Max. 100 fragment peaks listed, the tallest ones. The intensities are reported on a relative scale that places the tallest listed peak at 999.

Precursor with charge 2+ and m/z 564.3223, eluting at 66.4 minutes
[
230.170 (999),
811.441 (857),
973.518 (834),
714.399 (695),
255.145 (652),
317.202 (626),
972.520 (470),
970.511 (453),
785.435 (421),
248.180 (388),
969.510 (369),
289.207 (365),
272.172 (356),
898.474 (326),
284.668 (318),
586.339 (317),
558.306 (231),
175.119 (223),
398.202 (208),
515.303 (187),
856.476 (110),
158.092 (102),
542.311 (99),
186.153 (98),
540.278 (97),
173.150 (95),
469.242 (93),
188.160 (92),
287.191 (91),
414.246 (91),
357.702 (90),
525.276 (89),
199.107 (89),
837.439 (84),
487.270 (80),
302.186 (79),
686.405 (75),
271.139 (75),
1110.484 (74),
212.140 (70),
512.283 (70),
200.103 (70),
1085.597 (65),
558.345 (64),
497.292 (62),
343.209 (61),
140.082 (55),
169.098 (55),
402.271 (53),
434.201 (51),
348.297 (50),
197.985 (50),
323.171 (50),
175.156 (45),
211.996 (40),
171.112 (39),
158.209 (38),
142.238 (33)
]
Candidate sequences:
#1 (+229.16)-SPTAQAAPR	99%
Mods: a TMT 6/10/11-plex tag on the N-terminus | Formula: C45[13C]4H83N14[15N]O15 | Calculated monoisotopic mass: 1126.6298 Da | Explained intensity: 60% | Cleavages seen: 8 of 8 | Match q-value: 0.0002 | Precursor neutral mass: 1126.630 Da
Fragment annotation: 158.092 is y1-NH3, 169.098 is AP internal, 171.112 is PT-CO internal, 175.119 is y1, 199.107 is PT internal, 200.103 is AQ internal, 230.170 is intact tag, 255.145 is y2-NH3, 271.139 is AQA internal, 272.172 is y2, 289.207 is a1, 317.202 is b1, 343.209 is y3, 357.702 is y7^2+, 398.202 is PTAQ internal, 414.246 is y4, 469.242 is PTAQA internal, 497.292 is b3-H2O, 515.303 is b3, 525.276 is y5-NH3, 540.278 is PTAQAA internal, 558.345 is a4, 586.339 is b4, 686.405 is a5, 714.399 is b5, 785.435 is b6, 811.441 is y8, 856.476 is b7

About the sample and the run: The sample was prepared from Homo sapiens. Proteogenomic study of lung adenocarcinoma in never-smokers lacking EGFR and ALK alterations, integrating genome, transcriptome and TMT-based proteome and phosphoproteome of tumors and adjacent normal tissue. Tumors were classified into proliferation, immune, angiogenesis and metabolism subgroups with distinct outcomes. Each run is one high-pH fraction of a TMT 10-plex set mixing several patients' samples. Sample conditions: material: lung tissue; clinical group: never-smoker lung adenocarcinoma without EGFR or ALK alteration; extract: tryptic peptides, high-pH reversed-phase fraction, global proteome; fraction: 3. Proteins were subjected to digestion with trypsin. Tandem mass spectra were obtained on Q Exactive by means of HCD fragmentation.